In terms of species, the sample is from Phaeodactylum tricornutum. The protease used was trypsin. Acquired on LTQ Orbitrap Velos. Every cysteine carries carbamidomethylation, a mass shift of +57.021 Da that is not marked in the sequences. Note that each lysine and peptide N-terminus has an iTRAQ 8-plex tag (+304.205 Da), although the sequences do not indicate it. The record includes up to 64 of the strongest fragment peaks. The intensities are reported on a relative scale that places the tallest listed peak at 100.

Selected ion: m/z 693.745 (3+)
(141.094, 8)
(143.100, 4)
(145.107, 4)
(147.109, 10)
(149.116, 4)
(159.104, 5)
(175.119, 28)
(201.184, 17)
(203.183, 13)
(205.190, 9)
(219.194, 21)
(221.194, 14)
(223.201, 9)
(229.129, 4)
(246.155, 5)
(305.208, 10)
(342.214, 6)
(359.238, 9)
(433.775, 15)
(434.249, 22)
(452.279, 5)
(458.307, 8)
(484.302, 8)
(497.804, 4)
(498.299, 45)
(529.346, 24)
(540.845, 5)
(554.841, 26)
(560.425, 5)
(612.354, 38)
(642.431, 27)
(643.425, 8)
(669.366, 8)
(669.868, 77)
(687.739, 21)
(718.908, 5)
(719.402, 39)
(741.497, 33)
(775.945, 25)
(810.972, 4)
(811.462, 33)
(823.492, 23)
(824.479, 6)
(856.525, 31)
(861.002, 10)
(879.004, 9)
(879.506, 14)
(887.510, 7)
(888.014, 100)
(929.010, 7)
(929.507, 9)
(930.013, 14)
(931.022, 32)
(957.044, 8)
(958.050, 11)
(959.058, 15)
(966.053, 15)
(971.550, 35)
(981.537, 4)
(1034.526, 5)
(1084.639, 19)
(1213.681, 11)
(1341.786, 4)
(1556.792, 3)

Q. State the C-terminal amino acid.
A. Arginine, R.

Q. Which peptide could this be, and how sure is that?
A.
* EKEIDDVIAVLAR (99%)

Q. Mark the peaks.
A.
  175.119 y1+
  229.129 y2-NH3+
  246.155 y2+
  342.214 y3-NH3+
  359.238 y3+
  433.775 b2++
  434.249 b1+
  458.307 y4+
  498.299 b3++
  529.346 y5+
  554.841 b4++
  612.354 b5++
  642.431 y6+
  669.868 b6++
  687.739 parent-H2O+++
  719.402 b7++
  741.497 y7+
  775.945 b8++
  811.462 b9++
  823.492 y12++
  856.525 y8+
  861.002 b10++
  971.550 y9+
  1084.639 y10+
  1213.681 y11+